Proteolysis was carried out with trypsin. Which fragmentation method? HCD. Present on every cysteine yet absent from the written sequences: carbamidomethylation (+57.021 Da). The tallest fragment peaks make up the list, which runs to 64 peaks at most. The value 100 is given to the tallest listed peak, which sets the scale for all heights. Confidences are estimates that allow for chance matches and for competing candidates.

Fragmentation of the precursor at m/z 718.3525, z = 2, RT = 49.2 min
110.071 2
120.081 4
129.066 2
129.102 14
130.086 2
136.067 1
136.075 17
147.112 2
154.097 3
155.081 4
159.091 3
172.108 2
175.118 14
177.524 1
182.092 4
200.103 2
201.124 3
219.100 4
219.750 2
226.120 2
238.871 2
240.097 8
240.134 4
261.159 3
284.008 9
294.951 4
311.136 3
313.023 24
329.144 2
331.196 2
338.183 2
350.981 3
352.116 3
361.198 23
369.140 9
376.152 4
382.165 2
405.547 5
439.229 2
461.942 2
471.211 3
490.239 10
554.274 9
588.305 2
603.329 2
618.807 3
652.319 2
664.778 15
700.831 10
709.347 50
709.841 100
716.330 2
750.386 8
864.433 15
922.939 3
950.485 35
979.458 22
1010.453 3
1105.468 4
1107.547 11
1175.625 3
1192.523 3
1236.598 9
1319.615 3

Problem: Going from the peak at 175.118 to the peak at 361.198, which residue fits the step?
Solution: The match is tryptophan (W): gap 186.080, residue mass 186.079.

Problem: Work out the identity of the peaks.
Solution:
  709.841 precursor-NH3++
  709.347 precursor-H2O++
  361.198 y2
  979.458 y7
  864.433 y6
  175.118 y1
  1107.547 y8
  490.239 y3
  1236.598 y9
  554.274 y8++
  750.386 y5
  182.092 b2-H2O
  120.081 F immonium
  311.136 b3-H2O
  159.091 W immonium
  261.159 internal FL
  618.807 y9++
  172.108 a2
  603.329 y4
  200.103 b2
  439.229 b4-H2O
  329.144 b3

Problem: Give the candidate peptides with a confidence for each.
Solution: QAEKDNFLEWR
Assignment confidence: almost certain, 99%

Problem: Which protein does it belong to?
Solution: Large subunit GTPase 1 homolog (LSG1, Q9H089), residues 130 to 140.

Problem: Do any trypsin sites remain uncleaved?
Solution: 1, C-terminal to K4.

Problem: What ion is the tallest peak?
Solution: At m/z 709.841 the ion is precursor-NH3++, which denotes the whole peptide after loss of ammonia.

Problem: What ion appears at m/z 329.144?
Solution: m/z 329.144 is labelled b3, which refers to the first 3 residues (QAE), charge 1+.